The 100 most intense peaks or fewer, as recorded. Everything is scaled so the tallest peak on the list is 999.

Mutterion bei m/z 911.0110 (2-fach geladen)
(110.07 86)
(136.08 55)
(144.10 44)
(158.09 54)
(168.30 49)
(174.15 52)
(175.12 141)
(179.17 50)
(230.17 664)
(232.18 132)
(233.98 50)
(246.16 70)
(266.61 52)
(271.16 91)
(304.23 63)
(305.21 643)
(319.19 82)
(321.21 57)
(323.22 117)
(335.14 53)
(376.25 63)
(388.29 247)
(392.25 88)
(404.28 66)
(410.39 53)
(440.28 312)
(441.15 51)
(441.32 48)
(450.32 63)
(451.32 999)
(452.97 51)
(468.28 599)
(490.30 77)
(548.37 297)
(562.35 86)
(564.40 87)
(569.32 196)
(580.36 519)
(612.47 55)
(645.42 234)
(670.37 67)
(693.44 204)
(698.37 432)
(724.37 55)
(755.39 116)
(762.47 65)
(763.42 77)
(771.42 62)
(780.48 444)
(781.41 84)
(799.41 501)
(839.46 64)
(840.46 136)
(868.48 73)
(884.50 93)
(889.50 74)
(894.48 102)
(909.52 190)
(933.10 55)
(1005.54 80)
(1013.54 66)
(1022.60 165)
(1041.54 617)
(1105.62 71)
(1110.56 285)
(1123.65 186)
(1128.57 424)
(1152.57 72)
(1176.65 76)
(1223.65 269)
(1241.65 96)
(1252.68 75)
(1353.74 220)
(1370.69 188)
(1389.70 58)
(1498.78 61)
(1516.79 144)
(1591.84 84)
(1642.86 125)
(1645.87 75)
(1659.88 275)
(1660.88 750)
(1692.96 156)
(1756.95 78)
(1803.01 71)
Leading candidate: (tmtpro)-YTETLESIEK(tmtpro)
Conf.: 99%
Chemical formula: C69[13C]14H135N13[15N]4O27
Explained intensity: 55%
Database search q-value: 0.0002
Protein's organism: Mus musculus
Fragment assignments: Y immonium at 136.08, cleaved tag at 305.21, a1+ at 440.28, y1+ at 451.32, b1+ at 468.28, y2-H2O+ at 562.35, b2+ at 569.32, y2+ at 580.36, a3+ at 670.37, y3+ at 693.44, b3+ at 698.37, y4-H2O+ at 762.47, a4+ at 771.42, y4+ at 780.48, b4-H2O+ at 781.41, b4+ at 799.41, b5-H2O+ at 894.48, a6+ at 1013.54, y6+ at 1022.60, b6+ at 1041.54, b7-H2O+ at 1110.56, y7+ at 1123.65, b7+ at 1128.57, b8-H2O+ at 1223.65, b8+ at 1241.65, y8+ at 1252.68, y9+ at 1353.74, b9+ at 1370.69

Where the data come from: Sample organism: Mus musculus. Conditions of this sample: strain: C57BL/6J; genotype: wild type; mixed in run: ages 6, 15, 24 and 30 months. Enzymatic digestion was performed using trypsin. What were the spectra measured on? Orbitrap Fusion Lumos.